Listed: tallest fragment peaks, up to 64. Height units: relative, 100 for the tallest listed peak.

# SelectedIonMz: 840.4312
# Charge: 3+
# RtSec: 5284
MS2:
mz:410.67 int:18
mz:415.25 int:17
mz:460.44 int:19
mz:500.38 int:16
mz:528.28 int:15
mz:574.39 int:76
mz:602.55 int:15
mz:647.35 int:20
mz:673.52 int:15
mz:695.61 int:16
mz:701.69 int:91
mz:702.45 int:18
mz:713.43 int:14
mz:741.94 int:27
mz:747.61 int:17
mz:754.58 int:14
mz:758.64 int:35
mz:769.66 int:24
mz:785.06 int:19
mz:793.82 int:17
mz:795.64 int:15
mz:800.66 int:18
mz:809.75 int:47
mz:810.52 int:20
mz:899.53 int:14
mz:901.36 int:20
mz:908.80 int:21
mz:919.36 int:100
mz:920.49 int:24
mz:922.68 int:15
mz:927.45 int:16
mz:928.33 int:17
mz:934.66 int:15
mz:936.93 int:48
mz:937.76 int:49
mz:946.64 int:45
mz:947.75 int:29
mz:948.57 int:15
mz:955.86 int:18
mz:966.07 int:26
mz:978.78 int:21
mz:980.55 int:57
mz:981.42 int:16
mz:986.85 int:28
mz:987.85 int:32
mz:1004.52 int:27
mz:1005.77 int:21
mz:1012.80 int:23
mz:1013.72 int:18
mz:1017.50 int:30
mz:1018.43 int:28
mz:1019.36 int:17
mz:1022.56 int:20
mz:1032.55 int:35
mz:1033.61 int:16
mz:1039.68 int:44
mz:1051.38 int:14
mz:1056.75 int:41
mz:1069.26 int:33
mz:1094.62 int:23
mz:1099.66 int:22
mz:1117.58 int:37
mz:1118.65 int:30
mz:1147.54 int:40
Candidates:
- DLEILM[+15.9949]STLPSVSLVEETEERL (medium, 70%)
What each peak is:
528.28  y4-H2O
647.35  y5
701.69  b13²⁺
713.43  b6-H2O
758.64  b14²⁺
901.36  b8-H2O
919.36  b8
920.49  b8 M+1
936.93  b17²⁺
987.85  b18²⁺
1004.52  y8
1032.55  b9
1033.61  b9 M+1
1117.58  y9
1118.65  y9 M+1

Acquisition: The origin of the sample is Ovis aries. Digestion enzyme: trypsin. Instrument | LTQ Orbitrap Velos. MS2 resolution: low (0.5 m/z tolerance).